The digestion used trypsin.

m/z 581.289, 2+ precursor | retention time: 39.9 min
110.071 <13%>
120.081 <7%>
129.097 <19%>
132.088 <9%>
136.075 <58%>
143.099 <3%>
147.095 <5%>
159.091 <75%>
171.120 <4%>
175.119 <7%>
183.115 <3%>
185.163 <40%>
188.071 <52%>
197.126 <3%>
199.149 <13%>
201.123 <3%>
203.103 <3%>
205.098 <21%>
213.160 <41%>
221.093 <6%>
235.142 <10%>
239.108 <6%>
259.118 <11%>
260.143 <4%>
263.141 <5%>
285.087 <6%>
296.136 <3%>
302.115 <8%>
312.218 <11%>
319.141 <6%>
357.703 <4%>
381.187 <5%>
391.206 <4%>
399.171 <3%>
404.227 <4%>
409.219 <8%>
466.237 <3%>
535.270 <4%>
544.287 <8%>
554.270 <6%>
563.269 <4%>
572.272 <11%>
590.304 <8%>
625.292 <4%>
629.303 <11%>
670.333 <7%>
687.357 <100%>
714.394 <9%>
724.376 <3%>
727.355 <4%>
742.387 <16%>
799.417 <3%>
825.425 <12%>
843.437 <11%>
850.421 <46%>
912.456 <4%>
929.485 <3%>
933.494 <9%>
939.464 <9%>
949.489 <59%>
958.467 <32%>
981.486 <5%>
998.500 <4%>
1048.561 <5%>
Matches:
- YGITHGLTNW: very strong
Calculated mass: 1160.5615 Da | Explained intensity: 36% | Bonds covered: 8 of 9 | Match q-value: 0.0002 | Neutral mass: 1160.563 Da | Residues the ladder does not order: I3-T4
Peak labels:
110.071 immonium H
136.075 immonium Y
159.091 immonium W
205.098 y1
221.093 b2
296.136 int THG
302.115 y2-NH3
319.141 y2
409.219 int GITH
544.287 a5
554.270 b5-H2O
572.272 b5
590.304 y5
629.303 b6
714.394 a7
724.376 b7-H2O
727.355 y6
742.387 b7
825.425 b8-H2O
843.437 b8
939.464 b9-H2O
981.486 y9-NH3
998.500 y9